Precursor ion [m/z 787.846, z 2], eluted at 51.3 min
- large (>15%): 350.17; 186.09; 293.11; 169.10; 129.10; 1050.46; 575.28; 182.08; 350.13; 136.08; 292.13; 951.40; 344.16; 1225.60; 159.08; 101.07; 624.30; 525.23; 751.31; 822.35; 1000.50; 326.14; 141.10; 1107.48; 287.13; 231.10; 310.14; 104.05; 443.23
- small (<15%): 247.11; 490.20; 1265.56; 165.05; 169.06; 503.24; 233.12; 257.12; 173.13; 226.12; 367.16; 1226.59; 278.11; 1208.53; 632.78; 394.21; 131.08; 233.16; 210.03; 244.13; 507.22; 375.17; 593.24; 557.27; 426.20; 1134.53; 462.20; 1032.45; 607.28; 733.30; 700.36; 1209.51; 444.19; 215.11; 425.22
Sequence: MKDSMSAAEVGTGQY, 0.98
Elemental formula: C64H103N17O25S2
Bonds covered: 11 of 14
Measured neutral mass: 1573.677 Da
Residues the ladder does not order: M1-D3, S6-A7
Fragment assignments: immonium Q at 101.07 | immonium M at 104.05 | immonium Y at 136.08 | y1 at 182.08 | internal TGQ at 287.13 | y2-18 at 292.13 | y2-17 at 293.11 | y2 at 310.14 | internal GTGQ at 344.16 | y3-17 at 350.13 | y3 at 367.16 | b3 at 375.17 | b4-18 at 444.19 | b4 at 462.20 | y5-18 at 507.22 | y5 at 525.23 | b5 at 593.24 | y6-17 at 607.28 | y6 at 624.30 | b7-18 at 733.30 | b7 at 751.31 | b8 at 822.35 | b9 at 951.40 | b10-18 at 1032.45 | b10 at 1050.46 | b11 at 1107.48 | b12 at 1208.53 | b13 at 1265.56
Likely also present: SEKSAPEVTAPGAPAY/2 at m/z 787.89, with y3 at 350.17 | b5 at 503.24 | y6 at 575.28 | b10 at 1000.50 | b13 at 1225.60

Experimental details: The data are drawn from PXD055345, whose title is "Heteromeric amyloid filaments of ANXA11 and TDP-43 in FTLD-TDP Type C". The biological source of the sample is Homo sapiens. Proteolytic enzyme: chymotrypsin. Acquisition details: instrument Q Exactive Plus, fragmentation HCD.